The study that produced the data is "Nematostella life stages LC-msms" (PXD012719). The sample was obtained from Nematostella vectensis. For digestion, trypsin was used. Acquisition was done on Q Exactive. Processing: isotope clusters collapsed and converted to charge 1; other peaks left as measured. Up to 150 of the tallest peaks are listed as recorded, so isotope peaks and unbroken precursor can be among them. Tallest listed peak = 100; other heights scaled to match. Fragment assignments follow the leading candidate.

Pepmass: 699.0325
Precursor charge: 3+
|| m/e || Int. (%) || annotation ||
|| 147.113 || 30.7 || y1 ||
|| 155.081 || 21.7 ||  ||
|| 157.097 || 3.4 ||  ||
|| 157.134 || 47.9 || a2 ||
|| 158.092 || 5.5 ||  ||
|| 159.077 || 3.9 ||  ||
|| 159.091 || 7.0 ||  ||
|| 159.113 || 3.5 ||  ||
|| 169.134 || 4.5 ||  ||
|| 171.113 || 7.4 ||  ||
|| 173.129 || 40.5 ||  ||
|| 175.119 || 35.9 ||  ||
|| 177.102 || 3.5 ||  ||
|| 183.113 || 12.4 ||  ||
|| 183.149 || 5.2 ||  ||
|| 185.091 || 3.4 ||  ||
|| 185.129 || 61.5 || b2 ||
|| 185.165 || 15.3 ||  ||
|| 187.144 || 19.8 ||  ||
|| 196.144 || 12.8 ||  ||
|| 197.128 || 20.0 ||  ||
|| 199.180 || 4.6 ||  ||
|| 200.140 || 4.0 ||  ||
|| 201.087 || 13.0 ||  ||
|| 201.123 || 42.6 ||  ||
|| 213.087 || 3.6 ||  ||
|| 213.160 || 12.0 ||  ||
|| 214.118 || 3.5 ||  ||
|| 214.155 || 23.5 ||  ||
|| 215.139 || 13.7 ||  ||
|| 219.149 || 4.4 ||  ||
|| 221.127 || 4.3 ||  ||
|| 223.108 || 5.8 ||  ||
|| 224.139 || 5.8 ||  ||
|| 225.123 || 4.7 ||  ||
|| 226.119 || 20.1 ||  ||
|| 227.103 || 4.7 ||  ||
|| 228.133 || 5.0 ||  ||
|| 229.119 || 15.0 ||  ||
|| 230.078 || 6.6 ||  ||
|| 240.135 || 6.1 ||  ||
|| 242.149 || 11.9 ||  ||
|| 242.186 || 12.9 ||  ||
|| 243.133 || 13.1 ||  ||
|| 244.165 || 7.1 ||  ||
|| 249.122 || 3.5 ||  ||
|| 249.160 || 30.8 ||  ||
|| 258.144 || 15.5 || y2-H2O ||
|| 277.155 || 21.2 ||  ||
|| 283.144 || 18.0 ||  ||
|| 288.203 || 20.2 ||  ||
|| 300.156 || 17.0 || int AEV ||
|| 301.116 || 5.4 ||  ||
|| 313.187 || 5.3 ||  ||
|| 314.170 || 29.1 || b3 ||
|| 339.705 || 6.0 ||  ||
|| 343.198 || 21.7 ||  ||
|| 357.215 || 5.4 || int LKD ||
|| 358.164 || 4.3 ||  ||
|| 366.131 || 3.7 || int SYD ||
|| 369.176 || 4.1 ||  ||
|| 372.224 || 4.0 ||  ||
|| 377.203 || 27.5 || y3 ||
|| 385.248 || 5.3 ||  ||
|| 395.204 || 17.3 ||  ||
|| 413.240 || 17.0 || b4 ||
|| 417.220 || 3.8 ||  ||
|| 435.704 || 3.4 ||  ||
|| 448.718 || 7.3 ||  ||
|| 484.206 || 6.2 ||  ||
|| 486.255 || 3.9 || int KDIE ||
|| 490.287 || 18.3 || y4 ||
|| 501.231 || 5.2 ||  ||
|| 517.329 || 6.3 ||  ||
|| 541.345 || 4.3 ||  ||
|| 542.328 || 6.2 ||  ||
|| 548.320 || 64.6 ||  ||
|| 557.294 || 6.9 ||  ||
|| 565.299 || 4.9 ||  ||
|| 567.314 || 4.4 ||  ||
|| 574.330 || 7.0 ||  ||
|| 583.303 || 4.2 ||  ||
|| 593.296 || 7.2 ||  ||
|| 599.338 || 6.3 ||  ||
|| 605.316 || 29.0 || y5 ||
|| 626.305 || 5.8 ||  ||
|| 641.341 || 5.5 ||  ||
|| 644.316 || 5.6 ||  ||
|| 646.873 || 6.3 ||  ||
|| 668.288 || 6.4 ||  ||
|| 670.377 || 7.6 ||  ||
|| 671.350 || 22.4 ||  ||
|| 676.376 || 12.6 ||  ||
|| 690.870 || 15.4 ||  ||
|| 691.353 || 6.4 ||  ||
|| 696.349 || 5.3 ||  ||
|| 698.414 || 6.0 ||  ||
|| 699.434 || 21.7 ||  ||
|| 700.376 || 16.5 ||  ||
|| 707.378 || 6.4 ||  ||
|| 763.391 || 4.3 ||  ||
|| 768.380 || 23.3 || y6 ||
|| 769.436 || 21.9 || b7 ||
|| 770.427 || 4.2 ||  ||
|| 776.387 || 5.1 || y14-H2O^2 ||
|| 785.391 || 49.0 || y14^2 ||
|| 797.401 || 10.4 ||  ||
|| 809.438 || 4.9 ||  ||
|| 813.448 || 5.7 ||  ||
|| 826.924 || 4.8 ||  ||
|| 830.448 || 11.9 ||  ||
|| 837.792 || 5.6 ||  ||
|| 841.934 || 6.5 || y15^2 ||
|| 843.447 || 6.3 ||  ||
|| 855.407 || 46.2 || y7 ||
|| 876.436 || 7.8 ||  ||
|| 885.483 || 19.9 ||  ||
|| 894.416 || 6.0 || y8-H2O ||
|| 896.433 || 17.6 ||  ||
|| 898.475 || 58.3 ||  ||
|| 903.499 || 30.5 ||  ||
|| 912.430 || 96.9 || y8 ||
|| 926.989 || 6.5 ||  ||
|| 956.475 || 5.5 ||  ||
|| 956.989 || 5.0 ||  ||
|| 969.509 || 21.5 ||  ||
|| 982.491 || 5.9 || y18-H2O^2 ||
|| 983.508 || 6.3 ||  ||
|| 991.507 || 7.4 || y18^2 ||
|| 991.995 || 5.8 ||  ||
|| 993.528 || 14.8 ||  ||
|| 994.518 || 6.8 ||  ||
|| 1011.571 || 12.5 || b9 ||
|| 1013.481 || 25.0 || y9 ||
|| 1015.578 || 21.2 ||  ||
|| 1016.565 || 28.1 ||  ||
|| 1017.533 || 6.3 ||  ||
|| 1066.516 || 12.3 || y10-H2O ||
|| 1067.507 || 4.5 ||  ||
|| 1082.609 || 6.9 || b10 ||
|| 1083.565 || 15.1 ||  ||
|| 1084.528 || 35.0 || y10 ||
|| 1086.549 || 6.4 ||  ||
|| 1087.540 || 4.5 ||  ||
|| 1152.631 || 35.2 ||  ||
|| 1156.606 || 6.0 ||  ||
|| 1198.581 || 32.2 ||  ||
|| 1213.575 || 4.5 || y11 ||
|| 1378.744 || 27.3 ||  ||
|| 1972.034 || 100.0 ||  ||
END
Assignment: LAEVLKDIEATGSYDLTEK, confident, 98%
Modifications: none | Molecular formula: C92H151N21O34 | Calculated monoisotopic mass: 2094.0732 Da | Share of listed intensity explained: 31% | Bonds covered: 16 of 18 | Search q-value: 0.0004 | Species: Nematostella vectensis